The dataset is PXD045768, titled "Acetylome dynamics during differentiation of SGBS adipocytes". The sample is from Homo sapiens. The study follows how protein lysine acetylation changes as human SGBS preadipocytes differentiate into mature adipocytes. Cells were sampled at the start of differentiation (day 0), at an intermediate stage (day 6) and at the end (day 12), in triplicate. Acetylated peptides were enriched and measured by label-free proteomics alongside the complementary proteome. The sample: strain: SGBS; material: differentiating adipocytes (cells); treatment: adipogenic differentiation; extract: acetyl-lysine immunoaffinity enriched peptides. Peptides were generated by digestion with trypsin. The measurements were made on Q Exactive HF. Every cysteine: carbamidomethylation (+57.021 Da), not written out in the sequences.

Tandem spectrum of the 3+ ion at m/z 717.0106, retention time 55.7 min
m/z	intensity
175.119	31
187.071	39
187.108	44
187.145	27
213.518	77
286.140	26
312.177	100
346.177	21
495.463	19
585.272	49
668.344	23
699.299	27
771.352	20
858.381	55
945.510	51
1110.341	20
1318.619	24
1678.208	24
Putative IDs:
- GEVYK(ac)AQIM(ox)NVSWSADHR, probability 90%
PTMs: acetylation on K5 and oxidation on M9 | Chemical formula: C93H141N27O30S | Theoretical neutral mass: 2148.0058 Da | Mass error: +1.9 ppm | Cleavages seen: 7 of 17 | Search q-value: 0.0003 | Protein: Lipoamide acyltransferase component of branched-chain alpha-keto acid dehydrogenase complex, mitochondrial (DBT, P11182) | Location: 436-453 | Measured neutral mass: 2148.010 Da | Stretches of unproven order: G1-E2, Y4-V11, S14-D16
Matched peaks: {"312.177": "y2", "858.381": "y7", "585.272": "y5", "187.108": "int(VS)", "187.071": "b2", "175.119": "y1", "286.140": "b3", "771.352": "y6"}